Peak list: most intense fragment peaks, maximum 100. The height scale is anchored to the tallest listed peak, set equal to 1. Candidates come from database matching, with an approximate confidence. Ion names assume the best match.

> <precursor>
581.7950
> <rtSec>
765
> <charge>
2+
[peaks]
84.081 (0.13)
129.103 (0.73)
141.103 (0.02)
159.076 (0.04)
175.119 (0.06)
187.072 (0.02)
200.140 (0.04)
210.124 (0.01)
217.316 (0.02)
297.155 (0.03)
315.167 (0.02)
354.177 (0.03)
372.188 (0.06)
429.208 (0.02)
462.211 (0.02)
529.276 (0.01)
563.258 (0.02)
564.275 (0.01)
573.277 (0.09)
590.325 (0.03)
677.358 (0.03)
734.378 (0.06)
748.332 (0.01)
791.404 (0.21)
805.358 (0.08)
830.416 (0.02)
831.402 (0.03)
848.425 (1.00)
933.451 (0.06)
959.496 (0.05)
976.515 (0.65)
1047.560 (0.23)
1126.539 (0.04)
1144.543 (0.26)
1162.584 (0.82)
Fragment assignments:
175.119 → y_1 +R
590.325 → y_5
677.358 → y_6 +S
734.378 → y_7 +G
791.404 → y_8 +G
848.425 → y_9 +G
976.515 → y_10 +K
1047.560 → y_11 +A
187.072 → b_2 +DA
315.167 → b_3 +K
372.188 → b_4 +G
429.208 → b_5 +G
830.416 → y_9-H2O
831.402 → y_9-NH3
959.496 → y_10-NH3
297.155 → b_3-H2O
354.177 → b_4-H2O
159.076 → a_2
573.277 → p-NH3(2+)
1162.584 → p
200.140 → internal-AK
84.081 → imm K-NH3
Putative peptide: DAKGGGSSTVQR
Probability: 0.99
Close rivals: nothing close
Modifications: none
Chemical formula: C45H79N17O19
Monoisotopic mass: 1161.5738 Da
Matched intensity: 74%
Backbone bonds with an ion: 8 of 11
Protein: LIM domain-containing protein 2 (LIMD2, Q9BT23)
Protein positions: 15-26
Observed mass: 1161.575 Da
Residues whose order the peaks leave open: S8-Q11

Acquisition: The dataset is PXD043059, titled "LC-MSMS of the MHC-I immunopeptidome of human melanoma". Organism: Homo sapiens. Sample conditions: extract: MHC class I immunoprecipitated peptides. These peptides were analyzed without prior protease digestion. MS instrument: orbitrap.